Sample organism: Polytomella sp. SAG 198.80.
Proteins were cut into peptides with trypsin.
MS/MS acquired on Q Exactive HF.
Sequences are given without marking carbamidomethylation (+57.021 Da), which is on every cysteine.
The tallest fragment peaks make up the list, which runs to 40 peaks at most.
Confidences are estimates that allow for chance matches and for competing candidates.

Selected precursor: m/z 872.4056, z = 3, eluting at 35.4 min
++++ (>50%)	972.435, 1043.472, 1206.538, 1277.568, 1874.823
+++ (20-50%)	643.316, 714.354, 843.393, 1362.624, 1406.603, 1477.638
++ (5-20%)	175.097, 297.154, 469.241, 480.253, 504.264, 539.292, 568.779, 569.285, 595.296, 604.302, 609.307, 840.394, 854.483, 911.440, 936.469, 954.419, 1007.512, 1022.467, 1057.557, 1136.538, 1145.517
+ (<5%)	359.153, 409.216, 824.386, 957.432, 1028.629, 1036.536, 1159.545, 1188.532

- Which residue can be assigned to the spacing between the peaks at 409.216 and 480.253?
  The gap amounts to 71.037; the matching residue is alanine (A) at residue mass 71.037.

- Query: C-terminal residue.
  Arginine, i.e. R.

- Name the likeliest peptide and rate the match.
  AMPAQGGKPATQAEAYAEEAYAFSR (prob. 0.99)

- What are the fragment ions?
  297.154 int(PAQ), 409.216 y3, 469.241 int(PATQA), 480.253 y4, 539.292 int(PAQGGK), 643.316 y5, 714.354 y6, 843.393 y7, 954.419 y8-H2O, 972.435 y8, 1043.472 y9, 1188.532 y10-H2O, 1206.538 y10, 1277.568 y11, 1406.603 y12, 1477.638 y13, 1874.823 y17